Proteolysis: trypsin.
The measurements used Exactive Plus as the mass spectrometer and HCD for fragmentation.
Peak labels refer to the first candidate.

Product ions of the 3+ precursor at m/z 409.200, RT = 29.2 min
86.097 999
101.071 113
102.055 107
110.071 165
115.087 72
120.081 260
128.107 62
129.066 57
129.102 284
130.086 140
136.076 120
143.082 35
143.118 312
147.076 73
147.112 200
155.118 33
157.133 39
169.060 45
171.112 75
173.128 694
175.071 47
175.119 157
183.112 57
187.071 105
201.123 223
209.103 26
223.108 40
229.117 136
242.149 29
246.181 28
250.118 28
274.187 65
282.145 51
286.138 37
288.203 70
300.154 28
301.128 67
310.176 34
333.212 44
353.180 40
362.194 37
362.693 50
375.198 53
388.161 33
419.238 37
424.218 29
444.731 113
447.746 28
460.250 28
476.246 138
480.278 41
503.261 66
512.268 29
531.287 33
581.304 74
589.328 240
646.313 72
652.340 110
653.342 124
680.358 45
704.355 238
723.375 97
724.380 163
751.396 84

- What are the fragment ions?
  102.06: immonium E; 110.07: immonium H; 120.08: immonium F; 129.10: y1-H2O; 130.09: y1-NH3; 136.08: immonium Y; 147.08: a2; 147.11: y1; 175.07: b2; 246.18: y2; 333.21: y3; 444.73: y8++; 480.28: y4; 680.36: y6; 751.40: y7

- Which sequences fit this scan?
  SSYHAAEFSVK (0.99)